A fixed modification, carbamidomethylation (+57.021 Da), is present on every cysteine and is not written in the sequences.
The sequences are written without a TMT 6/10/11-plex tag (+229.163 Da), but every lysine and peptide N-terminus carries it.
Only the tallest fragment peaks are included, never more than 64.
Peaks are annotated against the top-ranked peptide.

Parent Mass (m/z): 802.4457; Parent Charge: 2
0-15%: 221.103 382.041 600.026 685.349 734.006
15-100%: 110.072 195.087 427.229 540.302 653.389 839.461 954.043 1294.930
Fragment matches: 427.23 -> y4, 540.30 -> b2 +YF, 653.39 -> b3 +L, 839.46 -> b4 +W, 195.09 -> internal HG, 110.07 -> immonium H
Putative peptide: YFLWPLQHGTL (confidence 0.90)
PTMs: only the fixed ones | Monoisotopic mass: 1602.8761 Da | Mass error: +0.4 ppm | Matched intensity: 76% | Bond coverage: 4 of 10 | Protein match: Ribosyldihydronicotinamide dehydrogenase [quinone] (NQO2, P16083) | Residues: 167-177 | Organism: Homo sapiens | Measured neutral mass: 1602.877 Da | Peptide ends: one end was not made by the enzyme

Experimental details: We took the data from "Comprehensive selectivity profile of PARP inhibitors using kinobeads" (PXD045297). The origin of the sample is Homo sapiens. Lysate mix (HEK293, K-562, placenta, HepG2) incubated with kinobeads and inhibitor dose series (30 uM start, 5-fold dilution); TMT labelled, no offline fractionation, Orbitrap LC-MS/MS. Digestion of the proteins employed trypsin.